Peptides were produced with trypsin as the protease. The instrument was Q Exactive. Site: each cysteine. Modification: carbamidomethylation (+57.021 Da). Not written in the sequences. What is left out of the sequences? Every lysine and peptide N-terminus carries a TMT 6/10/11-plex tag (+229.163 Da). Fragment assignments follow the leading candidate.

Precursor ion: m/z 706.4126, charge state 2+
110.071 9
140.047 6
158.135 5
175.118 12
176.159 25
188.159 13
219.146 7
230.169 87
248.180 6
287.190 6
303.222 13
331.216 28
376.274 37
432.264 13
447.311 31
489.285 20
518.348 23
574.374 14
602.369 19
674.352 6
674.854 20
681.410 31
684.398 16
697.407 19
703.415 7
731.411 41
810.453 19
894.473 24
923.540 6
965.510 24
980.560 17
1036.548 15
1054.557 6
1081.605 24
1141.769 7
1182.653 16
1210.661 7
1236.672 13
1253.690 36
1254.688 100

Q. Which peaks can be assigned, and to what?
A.
376.274 y_1 +K
447.311 y_2 +A
518.348 y_3 +A
681.410 y_4 +Y
810.453 y_5 +E
923.540 y_6 +L
980.560 y_7 +G
1081.605 y_8 +T
331.216 b_1 +T
432.264 b_2 +T
489.285 b_3 +G
602.369 b_4 +L
731.411 b_5 +E
894.473 b_6 +Y
965.510 b_7 +A
1036.548 b_8 +A
303.222 a_1
574.374 a_4
703.415 a_5
697.407 precursor-H2O++
230.169 cleaved tag

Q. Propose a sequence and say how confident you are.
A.
1. TTGLEYAAK, 99%

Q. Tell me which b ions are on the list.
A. b1, b2, b3, b4, b5, b6, b7 and b8.

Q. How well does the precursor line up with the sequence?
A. theoretical_mz=706.4135; error=-1.3 ppm.